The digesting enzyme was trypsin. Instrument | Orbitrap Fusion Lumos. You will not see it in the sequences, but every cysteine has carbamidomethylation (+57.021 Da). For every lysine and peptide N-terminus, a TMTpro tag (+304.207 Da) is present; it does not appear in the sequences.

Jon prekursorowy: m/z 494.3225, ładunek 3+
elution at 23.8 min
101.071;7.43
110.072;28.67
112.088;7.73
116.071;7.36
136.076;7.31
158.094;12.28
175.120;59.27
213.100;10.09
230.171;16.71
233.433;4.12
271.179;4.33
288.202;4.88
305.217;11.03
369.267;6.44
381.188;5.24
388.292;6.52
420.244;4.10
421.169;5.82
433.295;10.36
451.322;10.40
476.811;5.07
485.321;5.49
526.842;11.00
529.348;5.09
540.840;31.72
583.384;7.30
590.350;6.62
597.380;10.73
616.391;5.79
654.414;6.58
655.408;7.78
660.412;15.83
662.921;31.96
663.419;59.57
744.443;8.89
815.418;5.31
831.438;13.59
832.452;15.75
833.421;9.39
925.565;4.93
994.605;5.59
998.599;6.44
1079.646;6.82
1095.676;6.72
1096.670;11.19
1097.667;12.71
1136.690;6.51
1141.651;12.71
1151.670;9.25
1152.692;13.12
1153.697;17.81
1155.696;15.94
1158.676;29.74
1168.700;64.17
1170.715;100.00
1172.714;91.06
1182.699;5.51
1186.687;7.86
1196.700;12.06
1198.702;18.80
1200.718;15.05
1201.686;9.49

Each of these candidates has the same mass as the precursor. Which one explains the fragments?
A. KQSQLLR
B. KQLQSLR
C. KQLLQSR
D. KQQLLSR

Answer A: KQSQLLR. Tally of matched b and y ions: 9 for A, 6 for B, 4 for C and 4 for D.

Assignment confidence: near certain
Fragment annotation:
- 175.120: y(1)
- 540.840: b(4) 2+
- 158.094: y(1)-NH3
- 305.217: whole tag
- 597.380: b(5) 2+
- 433.295: b(2) 2+
- 744.443: y(6)
- 112.088: immonium R-NH3
- 101.071: immonium Q
- 369.267: b(1) 2+
- 616.391: y(5)
- 529.348: y(4)
- 476.811: b(3) 2+
- 288.202: y(2)
- 271.179: y(2)-NH3